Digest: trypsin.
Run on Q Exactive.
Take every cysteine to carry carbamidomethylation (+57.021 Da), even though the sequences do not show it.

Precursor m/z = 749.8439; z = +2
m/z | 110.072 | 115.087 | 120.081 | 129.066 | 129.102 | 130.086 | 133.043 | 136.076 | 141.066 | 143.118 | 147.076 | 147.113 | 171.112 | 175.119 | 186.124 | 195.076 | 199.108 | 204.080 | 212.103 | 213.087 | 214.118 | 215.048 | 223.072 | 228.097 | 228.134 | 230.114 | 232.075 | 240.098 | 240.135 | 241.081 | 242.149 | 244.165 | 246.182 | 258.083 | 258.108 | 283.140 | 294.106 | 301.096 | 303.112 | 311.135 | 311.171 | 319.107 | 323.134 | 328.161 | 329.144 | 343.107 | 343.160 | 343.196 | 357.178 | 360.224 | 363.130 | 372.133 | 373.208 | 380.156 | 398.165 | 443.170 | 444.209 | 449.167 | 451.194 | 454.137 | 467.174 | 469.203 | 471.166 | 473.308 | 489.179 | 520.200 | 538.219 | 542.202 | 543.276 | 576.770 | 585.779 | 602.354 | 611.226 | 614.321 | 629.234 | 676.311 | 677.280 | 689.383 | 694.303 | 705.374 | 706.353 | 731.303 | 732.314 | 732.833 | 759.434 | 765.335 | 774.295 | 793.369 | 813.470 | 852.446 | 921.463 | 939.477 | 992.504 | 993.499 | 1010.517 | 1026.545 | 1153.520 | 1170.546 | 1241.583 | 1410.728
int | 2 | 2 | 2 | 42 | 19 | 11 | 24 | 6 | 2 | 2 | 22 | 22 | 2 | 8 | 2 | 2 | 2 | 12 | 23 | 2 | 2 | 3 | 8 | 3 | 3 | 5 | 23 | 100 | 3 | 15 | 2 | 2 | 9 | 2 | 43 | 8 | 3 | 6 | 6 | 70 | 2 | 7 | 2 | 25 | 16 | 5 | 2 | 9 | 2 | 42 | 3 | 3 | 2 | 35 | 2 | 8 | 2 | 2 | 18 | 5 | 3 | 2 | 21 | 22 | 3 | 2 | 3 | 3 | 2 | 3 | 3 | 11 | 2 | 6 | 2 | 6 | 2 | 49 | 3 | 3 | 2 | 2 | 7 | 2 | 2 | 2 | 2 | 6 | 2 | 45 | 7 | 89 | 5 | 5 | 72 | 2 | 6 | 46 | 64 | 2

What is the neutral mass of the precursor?
A neutral mass of 1497.673 Da follows from (m/z − 1.00728) × 2.

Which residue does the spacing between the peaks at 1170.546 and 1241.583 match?
A difference of 71.037 is observed; it matches alanine (A), residue mass 71.037.

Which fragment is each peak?
129.102 (y1-H2O) | 130.086 (y1-NH3) | 133.043 (immonium C(cam)) | 136.076 (immonium Y) | 147.113 (y1) | 186.124 (internal NV-CO) | 204.080 (internal AC-CO) | 214.118 (internal NV) | 228.134 (internal IN) | 230.114 (a2) | 232.075 (internal AC) | 240.098 (b2-H2O) | 241.081 (b2-NH3) | 246.182 (y2) | 258.108 (b2) | 301.096 (internal CAS-H2O) | 303.112 (internal ACA) | 311.135 (b3-H2O) | 319.107 (internal CAS) | 329.144 (b3) | 343.196 (y3-NH3) | 357.178 (internal EIN) | 360.224 (y3) | 444.209 (internal SEIN) | 467.174 (internal SYSE) | 471.166 (b4-H2O) | 473.308 (y4) | 489.179 (b4) | 542.202 (b5-H2O) | 576.770 (y10-H2O²⁺) | 585.779 (y10²⁺) | 602.354 (y5) | 629.234 (b6-H2O) | 689.383 (y6) | 852.446 (y7) | 921.463 (y8-H2O) | 939.477 (y8) | 992.504 (y9-H2O) | 993.499 (y9-H2O 13C) | 1010.517 (y9) | 1153.520 (y10-NH3) | 1170.546 (y10) | 1241.583 (y11)

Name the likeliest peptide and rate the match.
1) EQACASYSEINVK - 99%

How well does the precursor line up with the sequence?
Calc. m/z 749.8458, error -2.5 ppm.

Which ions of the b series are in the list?
b2, b3 and b4.

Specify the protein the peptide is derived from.
Cell division coordinator CpoB (ybgF, A0A3G8M3X0, Methylocystis rosea), residues 295 to 307.